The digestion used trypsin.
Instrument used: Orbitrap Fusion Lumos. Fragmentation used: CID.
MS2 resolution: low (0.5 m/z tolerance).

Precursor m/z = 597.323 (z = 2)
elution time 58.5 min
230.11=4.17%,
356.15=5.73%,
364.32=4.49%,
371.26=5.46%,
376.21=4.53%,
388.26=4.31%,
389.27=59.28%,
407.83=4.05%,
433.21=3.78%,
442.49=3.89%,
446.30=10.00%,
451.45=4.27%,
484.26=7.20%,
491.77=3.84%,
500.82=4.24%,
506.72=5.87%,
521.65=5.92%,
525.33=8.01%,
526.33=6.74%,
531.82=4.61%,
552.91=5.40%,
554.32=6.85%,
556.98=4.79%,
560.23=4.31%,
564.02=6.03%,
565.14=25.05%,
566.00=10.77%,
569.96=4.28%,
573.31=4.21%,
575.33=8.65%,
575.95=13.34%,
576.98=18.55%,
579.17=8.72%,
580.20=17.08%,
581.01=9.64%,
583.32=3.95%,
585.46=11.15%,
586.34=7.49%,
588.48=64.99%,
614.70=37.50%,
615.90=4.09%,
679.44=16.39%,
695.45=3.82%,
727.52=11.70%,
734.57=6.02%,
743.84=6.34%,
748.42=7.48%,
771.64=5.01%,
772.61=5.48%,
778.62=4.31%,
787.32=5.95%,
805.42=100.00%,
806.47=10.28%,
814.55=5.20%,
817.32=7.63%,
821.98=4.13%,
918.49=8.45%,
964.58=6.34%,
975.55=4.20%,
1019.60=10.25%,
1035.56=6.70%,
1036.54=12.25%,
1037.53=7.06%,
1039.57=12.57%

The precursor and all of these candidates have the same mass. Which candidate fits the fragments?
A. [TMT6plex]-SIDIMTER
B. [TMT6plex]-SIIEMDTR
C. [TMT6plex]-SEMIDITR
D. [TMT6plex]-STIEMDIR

(C)

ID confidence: 95%
Annotated peaks: [(371.26, "y3-H2O"), (389.27, "y3"), (446.30, "b2"), (588.48, "p-H2O++"), (748.42, "y6"), (787.32, "b5-H2O"), (805.42, "b5"), (806.47, "b5 isotope"), (918.49, "b6"), (1019.60, "b7")]